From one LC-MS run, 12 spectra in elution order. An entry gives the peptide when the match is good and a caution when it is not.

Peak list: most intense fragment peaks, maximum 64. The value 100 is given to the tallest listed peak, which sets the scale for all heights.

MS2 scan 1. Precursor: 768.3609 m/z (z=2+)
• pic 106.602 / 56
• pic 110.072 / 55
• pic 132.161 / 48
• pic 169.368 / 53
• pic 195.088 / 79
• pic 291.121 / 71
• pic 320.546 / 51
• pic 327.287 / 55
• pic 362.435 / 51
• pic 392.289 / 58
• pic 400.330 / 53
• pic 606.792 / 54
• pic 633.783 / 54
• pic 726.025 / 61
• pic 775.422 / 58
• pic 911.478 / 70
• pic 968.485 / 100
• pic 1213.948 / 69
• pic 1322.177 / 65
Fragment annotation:
* 911.478 = y8
* 968.485 = y9 +G
* 195.088 = b2 +GH
* 291.121 = b3-H2O
* 110.072 = imm(H)
Sequence: GHNQMGHTQGALER, probability 0.60 or something unlisted, probability 0.40

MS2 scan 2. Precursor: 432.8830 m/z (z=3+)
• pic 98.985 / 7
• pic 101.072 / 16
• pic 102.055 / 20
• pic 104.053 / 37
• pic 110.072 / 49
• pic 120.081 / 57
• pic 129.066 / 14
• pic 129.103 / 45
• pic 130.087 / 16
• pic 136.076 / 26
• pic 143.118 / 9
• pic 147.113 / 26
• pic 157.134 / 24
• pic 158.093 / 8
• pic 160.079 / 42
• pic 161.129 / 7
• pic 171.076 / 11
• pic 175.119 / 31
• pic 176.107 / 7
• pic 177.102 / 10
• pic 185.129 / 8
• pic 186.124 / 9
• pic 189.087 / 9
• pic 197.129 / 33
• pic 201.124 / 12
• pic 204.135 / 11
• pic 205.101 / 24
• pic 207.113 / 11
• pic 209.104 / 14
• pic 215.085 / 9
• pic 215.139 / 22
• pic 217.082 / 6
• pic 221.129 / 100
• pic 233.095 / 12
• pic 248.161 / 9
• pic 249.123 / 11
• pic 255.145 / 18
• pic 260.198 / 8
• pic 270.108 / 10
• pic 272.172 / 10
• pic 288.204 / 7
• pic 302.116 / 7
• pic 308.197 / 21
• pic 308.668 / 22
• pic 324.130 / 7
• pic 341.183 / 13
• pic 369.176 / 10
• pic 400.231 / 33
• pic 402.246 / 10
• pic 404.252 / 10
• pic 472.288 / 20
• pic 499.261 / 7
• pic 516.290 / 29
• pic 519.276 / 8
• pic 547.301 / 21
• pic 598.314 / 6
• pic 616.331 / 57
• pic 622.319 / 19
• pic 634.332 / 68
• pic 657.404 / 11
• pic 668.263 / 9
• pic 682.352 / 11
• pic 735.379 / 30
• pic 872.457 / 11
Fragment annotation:
* 175.119 = y1 +R
* 288.204 = y2 +L
* 402.246 = y3 +N
* 516.290 = y4 +N
* 872.457 = y7 +NEL
* 217.082 = b2 +TD
* 668.263 = b6
* 158.093 = y1-NH3
* 499.261 = y4-NH3
* 270.108 = b3-H2O
* 189.087 = a2
* 102.055 = imm(E)
* 110.072 = imm(H)
Sequence: TDAHNELNNLR, probability 0.90
Further peaks fit a co-eluting peptide: MTSFGAPR (2+), giving b2 233.095, y2 272.172, y4 400.231, y5 547.301, y6 634.332, y7 735.379

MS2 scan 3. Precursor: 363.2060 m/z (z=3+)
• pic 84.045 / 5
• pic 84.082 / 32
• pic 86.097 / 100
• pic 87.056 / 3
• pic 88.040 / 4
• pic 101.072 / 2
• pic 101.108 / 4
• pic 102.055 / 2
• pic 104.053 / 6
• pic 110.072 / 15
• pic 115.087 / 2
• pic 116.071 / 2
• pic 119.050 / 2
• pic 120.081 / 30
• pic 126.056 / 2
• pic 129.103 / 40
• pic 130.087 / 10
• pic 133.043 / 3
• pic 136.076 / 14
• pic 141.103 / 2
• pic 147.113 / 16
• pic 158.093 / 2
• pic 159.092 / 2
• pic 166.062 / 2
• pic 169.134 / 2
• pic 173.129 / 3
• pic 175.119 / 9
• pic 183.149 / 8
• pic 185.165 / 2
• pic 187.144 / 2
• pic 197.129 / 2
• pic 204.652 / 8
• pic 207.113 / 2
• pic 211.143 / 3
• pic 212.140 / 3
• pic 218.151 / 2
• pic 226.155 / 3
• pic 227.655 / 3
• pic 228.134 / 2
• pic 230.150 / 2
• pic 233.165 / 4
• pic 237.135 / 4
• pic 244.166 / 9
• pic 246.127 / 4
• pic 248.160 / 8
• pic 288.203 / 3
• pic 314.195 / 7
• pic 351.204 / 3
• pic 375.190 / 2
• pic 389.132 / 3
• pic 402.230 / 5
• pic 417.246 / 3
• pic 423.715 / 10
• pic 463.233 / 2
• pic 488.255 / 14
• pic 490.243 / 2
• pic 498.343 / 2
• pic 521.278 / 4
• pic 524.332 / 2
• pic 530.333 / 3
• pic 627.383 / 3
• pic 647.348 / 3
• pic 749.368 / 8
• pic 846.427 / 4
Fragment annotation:
* 147.113 = y1 +K
* 248.160 = y2 +T
* 521.278 = y4 +C[Carbamidomethyl]I
* 749.368 = y6 +PM
* 375.190 = y6^2
* 846.427 = y7 +P
* 423.715 = y7^2
* 129.103 = y1-H2O
* 130.087 = y1-NH3
* 230.150 = y2-H2O
* 116.071 = y2-NH3^2
* 389.132 = int(PMC[Carbamidomethyl])
* 84.082 = imm(K-NH3)
* 86.097 = imm(L/I)
* 101.108 = imm(K)
* 104.053 = imm(M)
* 133.043 = imm(C(cam))
Sequence: IKPPMC[Carbamidomethyl]ITK, probability 0.99

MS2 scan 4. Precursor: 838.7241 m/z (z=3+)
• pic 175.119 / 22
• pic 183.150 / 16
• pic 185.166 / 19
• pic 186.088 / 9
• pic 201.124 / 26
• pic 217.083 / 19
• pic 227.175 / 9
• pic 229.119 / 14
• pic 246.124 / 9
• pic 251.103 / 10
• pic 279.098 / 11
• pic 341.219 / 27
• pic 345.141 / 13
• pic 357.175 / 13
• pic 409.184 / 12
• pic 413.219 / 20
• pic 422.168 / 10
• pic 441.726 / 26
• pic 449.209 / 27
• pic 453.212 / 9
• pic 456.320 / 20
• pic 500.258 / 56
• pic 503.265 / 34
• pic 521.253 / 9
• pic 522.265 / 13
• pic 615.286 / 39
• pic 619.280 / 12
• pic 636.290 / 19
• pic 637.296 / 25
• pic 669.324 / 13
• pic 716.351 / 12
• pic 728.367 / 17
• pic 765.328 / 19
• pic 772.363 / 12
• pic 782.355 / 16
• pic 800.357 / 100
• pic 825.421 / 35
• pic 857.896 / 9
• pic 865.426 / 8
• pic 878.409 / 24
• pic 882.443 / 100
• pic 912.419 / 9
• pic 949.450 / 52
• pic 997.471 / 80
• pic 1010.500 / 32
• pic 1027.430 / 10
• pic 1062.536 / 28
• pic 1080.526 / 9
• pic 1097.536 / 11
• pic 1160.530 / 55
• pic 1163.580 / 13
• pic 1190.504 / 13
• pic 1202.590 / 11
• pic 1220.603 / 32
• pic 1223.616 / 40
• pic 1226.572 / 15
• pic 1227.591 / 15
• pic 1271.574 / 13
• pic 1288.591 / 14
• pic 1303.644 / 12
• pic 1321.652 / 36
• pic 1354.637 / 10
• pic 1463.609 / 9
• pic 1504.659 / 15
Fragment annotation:
* 175.119 = y1 +R
* 500.258 = y4 +STH
* 615.286 = y5 +D
* 728.367 = y6 +L
* 825.421 = y7 +P
* 882.443 = y8 +G
* 441.726 = y8^2
* 997.471 = y9 +D
* 1160.530 = y10 +Y
* 1288.591 = y11 +Q
* 1504.659 = y13 +SE
* 857.896 = y15^2 +PI
* 409.184 = b4
* 522.265 = b5 +L
* 637.296 = b6 +D
* 800.357 = b7 +Y
* 449.209 = b8^2 +P
* 1010.500 = b9 +I
* 1097.536 = b10 +S
* 1226.572 = b11 +E
* 1354.637 = b12 +Q
* 865.426 = y8-NH3
* 1271.574 = y11-NH3
* 636.290 = y11-NH3^2
* 619.280 = b6-H2O
* 782.355 = b7-H2O
* 772.363 = a7
* 201.124 = int(IS)
* 217.083 = int(SE)
* 229.119 = int(LD)
* 251.103 = int(DY-CO)
* 279.098 = int(DY)
* 345.141 = int(SEQ)
* 453.212 = int(SHLD)
Sequence: SPSHLDYPISEQYDGPLDSTHR, probability 0.99

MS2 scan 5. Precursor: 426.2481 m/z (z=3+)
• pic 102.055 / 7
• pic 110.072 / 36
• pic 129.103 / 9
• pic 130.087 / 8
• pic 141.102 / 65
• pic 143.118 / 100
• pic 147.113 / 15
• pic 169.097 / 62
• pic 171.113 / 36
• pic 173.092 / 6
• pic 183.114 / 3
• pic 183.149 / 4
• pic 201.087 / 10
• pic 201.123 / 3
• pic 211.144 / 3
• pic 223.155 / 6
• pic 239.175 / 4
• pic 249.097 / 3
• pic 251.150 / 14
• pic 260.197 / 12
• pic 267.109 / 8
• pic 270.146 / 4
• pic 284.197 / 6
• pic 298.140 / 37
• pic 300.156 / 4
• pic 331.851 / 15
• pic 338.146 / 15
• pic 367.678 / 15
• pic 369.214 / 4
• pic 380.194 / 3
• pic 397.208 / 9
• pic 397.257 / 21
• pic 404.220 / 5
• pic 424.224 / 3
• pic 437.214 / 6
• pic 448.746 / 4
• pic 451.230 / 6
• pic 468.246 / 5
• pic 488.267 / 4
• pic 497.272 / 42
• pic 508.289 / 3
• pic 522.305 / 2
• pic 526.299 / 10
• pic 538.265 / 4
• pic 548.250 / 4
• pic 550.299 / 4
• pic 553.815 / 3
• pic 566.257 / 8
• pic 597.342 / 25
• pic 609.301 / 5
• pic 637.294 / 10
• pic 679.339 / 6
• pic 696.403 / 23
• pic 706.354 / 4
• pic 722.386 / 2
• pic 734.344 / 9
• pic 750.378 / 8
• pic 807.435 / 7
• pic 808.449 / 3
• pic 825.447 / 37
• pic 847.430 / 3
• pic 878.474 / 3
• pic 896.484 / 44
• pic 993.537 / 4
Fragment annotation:
* 147.113 = y1 +K
* 260.197 = y2 +L
* 397.257 = y3 +H
* 526.299 = y4 +E
* 597.342 = y5 +A
* 696.403 = y6 +V
* 825.447 = y7 +E
* 896.484 = y8 +A
* 448.746 = y8^2
* 993.537 = y9 +P
* 497.272 = y9^2
* 331.851 = y9^3
* 553.815 = y10^2 +I
* 171.113 = b2 +GL
* 284.197 = b3 +I
* 129.103 = y1-H2O
* 130.087 = y1-NH3
* 508.289 = y4-H2O
* 807.435 = y7-H2O
* 404.220 = y7-H2O^2
* 878.474 = y8-H2O
* 488.267 = y9-H2O^2
* 143.118 = a2
* 141.102 = int(PA-CO)
* 169.097 = int(PA)
* 173.092 = int(AE-CO)
* 183.149 = int(IP-CO)
* 201.087 = int(AE)
* 211.144 = int(IP)
* 223.155 = int(HL-CO)
* 249.097 = int(EH-H2O)
* 251.150 = int(HL)
* 267.109 = int(EH)
* 298.140 = int(PAE)
* 300.156 = int(AEV)
* 338.146 = int(AEH)
* 380.194 = int(EHL)
* 397.208 = int(PAEV)
* 437.214 = int(VAEH)
* 451.230 = int(AEHL)
* 468.246 = int(PAEVA)
* 102.055 = imm(E)
* 110.072 = imm(H)
Sequence: GLIPAEVAEHLK, probability 0.99

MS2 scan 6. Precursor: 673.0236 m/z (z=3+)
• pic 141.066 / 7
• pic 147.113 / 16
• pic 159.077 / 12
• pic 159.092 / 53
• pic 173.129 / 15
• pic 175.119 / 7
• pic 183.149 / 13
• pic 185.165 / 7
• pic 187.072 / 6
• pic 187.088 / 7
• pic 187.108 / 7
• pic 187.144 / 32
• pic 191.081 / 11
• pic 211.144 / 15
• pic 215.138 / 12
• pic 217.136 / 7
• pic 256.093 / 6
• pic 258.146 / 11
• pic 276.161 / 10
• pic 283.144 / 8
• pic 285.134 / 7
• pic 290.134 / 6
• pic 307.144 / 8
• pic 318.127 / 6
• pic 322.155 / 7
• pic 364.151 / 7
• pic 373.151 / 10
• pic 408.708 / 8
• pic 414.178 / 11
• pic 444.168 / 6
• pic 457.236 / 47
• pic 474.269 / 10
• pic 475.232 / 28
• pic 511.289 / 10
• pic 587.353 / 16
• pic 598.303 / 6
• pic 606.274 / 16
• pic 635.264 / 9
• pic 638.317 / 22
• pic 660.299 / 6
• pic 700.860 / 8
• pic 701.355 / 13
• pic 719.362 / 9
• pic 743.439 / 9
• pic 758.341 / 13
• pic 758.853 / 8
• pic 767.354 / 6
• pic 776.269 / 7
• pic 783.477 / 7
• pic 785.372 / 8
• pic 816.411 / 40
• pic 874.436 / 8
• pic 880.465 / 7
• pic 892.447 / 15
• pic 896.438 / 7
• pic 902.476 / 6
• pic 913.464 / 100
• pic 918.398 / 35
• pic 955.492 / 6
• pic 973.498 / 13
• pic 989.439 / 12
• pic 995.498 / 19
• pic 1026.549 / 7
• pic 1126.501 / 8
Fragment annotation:
* 147.113 = y1 +K
* 606.274 = y5
* 719.362 = y6 +L
* 816.411 = y7 +P
* 408.708 = y7^2
* 913.464 = y8 +P
* 457.236 = y8^2
* 1026.549 = y9 +L
* 215.138 = b2 +TI
* 892.447 = b9
* 258.146 = y2-H2O
* 187.088 = y3-H2O^2
* 896.438 = y8-NH3
* 511.289 = b6-H2O
* 874.436 = b9-H2O
* 973.498 = b10-H2O
* 187.144 = a2
* 141.066 = int(GT-H2O)
* 159.077 = int(GT)
* 183.149 = int(LP-CO)
* 211.144 = int(LP)
* 364.151 = int(FTD)
* 638.317 = int(PPLTND)
Sequence: TIGTGVFTDVLPPLTNDEK, probability 0.90
Further peaks fit a co-eluting peptide: GEWMIEFHAPWC[Carbamidomethyl]PAC[Carbamidomethyl]K (3+), giving b2 187.072, y2 307.144, b3 373.151, y4 475.232, y5 635.264, y7 918.398, y8 989.439, y9 1126.501

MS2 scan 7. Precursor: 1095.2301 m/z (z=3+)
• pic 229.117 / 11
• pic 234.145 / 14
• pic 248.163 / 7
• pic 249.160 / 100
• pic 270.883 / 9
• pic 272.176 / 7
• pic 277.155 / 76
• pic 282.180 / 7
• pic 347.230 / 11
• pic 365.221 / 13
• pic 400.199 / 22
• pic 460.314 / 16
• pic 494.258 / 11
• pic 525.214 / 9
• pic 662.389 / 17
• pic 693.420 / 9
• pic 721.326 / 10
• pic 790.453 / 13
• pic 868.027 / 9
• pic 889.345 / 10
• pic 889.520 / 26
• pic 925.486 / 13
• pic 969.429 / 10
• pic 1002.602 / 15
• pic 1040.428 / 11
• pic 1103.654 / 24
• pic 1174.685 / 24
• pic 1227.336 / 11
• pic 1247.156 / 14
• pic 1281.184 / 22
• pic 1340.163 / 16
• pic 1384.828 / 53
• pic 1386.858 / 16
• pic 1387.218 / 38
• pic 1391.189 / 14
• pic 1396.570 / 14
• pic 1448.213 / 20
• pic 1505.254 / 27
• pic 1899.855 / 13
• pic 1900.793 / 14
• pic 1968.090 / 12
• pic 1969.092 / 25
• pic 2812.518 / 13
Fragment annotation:
* 234.145 = y2 +SK
* 347.230 = y3 +I
* 460.314 = y4 +L
* 662.389 = y6 +AM
* 790.453 = y7 +Q
* 889.520 = y8 +V
* 1002.602 = y9 +L
* 1103.654 = y10 +T
* 1174.685 = y11 +A
* 1384.828 = y13 +PL
* 1968.090 = y19
* 277.155 = b2 +LY
* 1899.855 = b18
* 249.160 = a2
* 229.117 = int(ID)
* 282.180 = int(PLA)
* 1969.092 = y19+i
Sequence: LYIDTDAGSDQHPGTEAQPLATLVQAMLISK, probability 0.90

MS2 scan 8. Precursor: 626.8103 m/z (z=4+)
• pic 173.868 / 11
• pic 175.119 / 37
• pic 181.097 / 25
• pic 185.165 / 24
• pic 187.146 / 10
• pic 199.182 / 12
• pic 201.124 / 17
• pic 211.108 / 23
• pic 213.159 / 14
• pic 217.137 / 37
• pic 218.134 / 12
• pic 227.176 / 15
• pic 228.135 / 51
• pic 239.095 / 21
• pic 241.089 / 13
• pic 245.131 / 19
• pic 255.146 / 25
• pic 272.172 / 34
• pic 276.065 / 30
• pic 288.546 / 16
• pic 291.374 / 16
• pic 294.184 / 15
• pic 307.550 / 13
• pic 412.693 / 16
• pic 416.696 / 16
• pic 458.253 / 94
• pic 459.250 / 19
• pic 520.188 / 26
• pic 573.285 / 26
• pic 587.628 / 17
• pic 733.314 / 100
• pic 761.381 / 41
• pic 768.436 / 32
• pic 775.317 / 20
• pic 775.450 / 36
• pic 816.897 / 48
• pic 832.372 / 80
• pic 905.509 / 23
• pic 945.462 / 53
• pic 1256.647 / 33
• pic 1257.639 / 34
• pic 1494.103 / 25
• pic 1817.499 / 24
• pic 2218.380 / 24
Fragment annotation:
* 175.119 = y1 +R
* 272.172 = y2 +P
* 458.253 = y3 +W
* 573.285 = y4 +D
* 733.314 = y5 +C[Carbamidomethyl]
* 832.372 = y6 +V
* 416.696 = y6^2
* 945.462 = y7 +L
* 1256.647 = y10 +PTI
* 245.131 = b2 +IM
* 520.188 = b4 +DC[Carbamidomethyl]
* 775.317 = b7 +PAS
* 255.146 = y2-NH3
* 217.137 = a2
* 185.165 = int(LV-CO)
* 199.182 = int(IL-CO)
* 201.124 = int(SL)
* 213.159 = int(LV)
* 227.176 = int(IL)
* 276.065 = int(DC[Carbamidomethyl])
Sequence: IMDC[Carbamidomethyl]PASLVFNPTILVC[Carbamidomethyl]DWPR, probability 0.99

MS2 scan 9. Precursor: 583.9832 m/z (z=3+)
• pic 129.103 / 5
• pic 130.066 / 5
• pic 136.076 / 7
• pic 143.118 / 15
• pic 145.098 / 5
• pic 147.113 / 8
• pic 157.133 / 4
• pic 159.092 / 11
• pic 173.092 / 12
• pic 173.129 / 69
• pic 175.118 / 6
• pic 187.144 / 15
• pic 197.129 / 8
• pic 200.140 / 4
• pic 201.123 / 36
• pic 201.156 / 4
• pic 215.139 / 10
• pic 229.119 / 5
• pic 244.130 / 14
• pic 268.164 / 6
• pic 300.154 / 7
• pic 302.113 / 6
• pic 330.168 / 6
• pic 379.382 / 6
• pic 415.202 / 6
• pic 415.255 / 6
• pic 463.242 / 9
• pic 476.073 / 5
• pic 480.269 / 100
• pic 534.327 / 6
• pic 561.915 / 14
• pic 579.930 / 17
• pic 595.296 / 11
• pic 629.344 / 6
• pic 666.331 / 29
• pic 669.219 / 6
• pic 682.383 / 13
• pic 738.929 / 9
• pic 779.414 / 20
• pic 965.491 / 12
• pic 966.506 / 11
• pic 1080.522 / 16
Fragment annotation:
* 175.118 = y1 +R
* 480.269 = y4 +PHA
* 595.296 = y5 +D
* 666.331 = y6 +A
* 779.414 = y7 +L
* 965.491 = y8 +W
* 1080.522 = y9 +D
* 201.123 = b2 +SL
* 415.255 = b4 +LT
* 463.242 = y4-NH3
* 173.129 = a2
* 145.098 = int(TA-CO)
* 173.092 = int(TA)
* 187.144 = int(LT-CO)
* 197.129 = int(LT-H2O)
* 215.139 = int(LT)
* 229.119 = int(LD)
* 244.130 = int(TAA)
* 300.154 = int(ALD)
* 302.113 = int(DW)
* 159.092 = imm(W)
Sequence: SLLTAALDWLADPHAR, probability 0.99

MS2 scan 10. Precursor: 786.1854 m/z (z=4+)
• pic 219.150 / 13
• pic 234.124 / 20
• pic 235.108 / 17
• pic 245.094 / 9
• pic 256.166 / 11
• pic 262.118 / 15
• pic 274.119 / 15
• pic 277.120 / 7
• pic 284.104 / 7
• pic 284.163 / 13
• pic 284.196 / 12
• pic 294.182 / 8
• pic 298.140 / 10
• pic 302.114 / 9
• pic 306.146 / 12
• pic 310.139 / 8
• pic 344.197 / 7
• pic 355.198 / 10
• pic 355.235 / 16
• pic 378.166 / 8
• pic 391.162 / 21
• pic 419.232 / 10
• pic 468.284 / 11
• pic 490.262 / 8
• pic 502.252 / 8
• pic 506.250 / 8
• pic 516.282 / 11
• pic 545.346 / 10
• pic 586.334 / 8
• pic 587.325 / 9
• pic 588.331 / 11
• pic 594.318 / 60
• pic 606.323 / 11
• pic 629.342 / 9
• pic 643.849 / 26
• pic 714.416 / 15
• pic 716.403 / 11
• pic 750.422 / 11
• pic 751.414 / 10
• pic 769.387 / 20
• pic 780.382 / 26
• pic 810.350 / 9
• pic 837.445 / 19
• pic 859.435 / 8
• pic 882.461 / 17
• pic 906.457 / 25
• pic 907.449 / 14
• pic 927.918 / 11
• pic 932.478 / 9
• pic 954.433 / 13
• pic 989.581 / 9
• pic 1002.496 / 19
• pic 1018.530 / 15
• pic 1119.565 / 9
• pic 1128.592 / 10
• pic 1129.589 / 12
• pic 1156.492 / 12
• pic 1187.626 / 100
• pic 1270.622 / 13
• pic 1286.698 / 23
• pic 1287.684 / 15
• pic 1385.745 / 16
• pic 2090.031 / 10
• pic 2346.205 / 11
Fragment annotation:
* 606.323 = y6
* 769.387 = y7 +Y
* 906.457 = y8 +H
* 1187.626 = y11 +PAI
* 594.318 = y11^2
* 1286.698 = y12 +V
* 643.849 = y12^2
* 1385.745 = y13 +V
* 344.197 = b3 +VFP
* 714.416 = b7
* 1128.592 = b11
* 1002.496 = y9-NH3
* 219.150 = a2
* 256.166 = int(AAI)
* 284.196 = int(AIV)
* 306.146 = int(YAA)
* 355.198 = int(PVSA)
* 355.235 = int(AAIV)
* 468.284 = int(PVSAI)
* 516.282 = int(PIYAA)
* 1129.589 = b11+i
Sequence: VFPVSAISPTEPIYAAIVVPAIHYTMGGLK, probability 0.90

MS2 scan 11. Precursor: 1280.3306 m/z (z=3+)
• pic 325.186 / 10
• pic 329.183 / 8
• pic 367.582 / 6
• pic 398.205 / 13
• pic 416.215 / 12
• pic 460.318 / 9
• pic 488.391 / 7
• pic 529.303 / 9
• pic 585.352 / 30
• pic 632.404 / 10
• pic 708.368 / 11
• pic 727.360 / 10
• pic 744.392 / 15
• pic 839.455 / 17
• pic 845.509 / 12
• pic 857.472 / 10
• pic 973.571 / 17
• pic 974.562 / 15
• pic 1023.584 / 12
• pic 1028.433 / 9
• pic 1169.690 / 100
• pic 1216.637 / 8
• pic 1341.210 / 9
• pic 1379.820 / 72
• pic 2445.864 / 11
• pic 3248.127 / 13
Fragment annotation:
* 460.318 = y4
* 632.404 = y6 +TA
* 845.509 = y8 +NV
* 973.571 = y9 +Q
* 1169.690 = y11 +PV
* 585.352 = y11^2
* 1379.820 = y13 +PI
* 416.215 = b4
* 529.303 = b5 +I
* 744.392 = b7 +NT
* 857.472 = b8 +L
* 1216.637 = b11 +LMD
* 398.205 = b4-H2O
* 727.360 = b7-NH3
* 839.455 = b8-H2O
* 325.186 = int(PVQ)
* 329.183 = int(NTI)
Sequence: LSNTINTLLMDLGLDDEEGTNAEPIPVQNVTASILK, probability 0.90

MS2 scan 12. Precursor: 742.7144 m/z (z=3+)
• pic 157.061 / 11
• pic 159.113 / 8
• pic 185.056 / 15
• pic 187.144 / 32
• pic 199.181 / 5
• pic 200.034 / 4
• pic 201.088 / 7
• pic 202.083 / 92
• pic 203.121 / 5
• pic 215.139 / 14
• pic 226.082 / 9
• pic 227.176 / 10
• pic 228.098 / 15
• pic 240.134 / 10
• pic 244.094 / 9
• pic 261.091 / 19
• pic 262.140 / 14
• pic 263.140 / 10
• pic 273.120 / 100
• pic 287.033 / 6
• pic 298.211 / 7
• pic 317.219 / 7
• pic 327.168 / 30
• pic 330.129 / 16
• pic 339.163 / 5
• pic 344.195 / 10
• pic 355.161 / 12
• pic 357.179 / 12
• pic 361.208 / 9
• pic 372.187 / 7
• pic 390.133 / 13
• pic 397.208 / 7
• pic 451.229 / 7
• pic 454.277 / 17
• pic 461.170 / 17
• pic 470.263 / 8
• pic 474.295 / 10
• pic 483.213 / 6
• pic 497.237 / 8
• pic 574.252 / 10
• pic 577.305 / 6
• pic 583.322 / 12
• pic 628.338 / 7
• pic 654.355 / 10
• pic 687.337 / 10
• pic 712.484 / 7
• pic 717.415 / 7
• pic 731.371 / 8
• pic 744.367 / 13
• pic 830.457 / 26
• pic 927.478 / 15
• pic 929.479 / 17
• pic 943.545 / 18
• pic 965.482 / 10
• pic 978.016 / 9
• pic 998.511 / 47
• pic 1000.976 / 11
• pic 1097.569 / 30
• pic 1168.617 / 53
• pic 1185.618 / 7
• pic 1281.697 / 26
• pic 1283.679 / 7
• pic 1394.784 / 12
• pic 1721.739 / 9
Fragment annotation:
* 317.219 = y3 +LGK
* 159.113 = y3^2
* 454.277 = y4 +H
* 583.322 = y5 +E
* 654.355 = y6 +A
* 927.478 = y8 +C[Carbamidomethyl]L
* 998.511 = y9 +A
* 1097.569 = y10 +V
* 1168.617 = y11 +A
* 1281.697 = y12 +L
* 1394.784 = y13 +L
* 202.083 = b2 +SN
* 273.120 = b3 +A
* 372.187 = b4 +V
* 185.056 = b2-NH3
* 355.161 = b4-NH3
* 344.195 = a4
* 199.181 = int(LL-CO)
* 201.088 = int(EA)
* 227.176 = int(LL)
* 261.091 = int(ME)
* 298.211 = int(ALL)
* 330.129 = int(EEA)
* 390.133 = int(MEE)
* 451.229 = int(LAEH)
* 461.170 = int(MEEA)
Sequence: SNAVMEEALLAVAC[Carbamidomethyl]LAEHLGK, probability 0.99

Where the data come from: Digested with trypsin. Fragmentation by HCD.